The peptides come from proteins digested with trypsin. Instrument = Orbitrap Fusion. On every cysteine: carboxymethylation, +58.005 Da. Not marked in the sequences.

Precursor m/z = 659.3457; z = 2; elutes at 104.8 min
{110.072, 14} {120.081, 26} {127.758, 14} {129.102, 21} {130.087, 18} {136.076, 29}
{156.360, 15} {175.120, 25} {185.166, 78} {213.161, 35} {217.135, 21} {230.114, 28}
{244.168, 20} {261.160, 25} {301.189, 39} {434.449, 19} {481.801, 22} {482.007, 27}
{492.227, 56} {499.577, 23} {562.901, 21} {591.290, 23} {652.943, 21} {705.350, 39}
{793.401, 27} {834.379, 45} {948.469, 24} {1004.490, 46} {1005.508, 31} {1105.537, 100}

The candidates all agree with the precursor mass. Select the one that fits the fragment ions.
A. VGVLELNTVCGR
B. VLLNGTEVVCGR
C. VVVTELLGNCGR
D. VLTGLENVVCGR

Chosen: D (VLTGLENVVCGR). b and y ions that find a matching peak: 2 for A, 5 for B, 1 for C and 7 for D.

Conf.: 0.99
Assignments: y1+ (175.120), a2+ (185.166), b2+ (213.161), y4+ (492.227), y5+ (591.290), y7+ (834.379), y9+ (1004.490), y10+ (1105.537)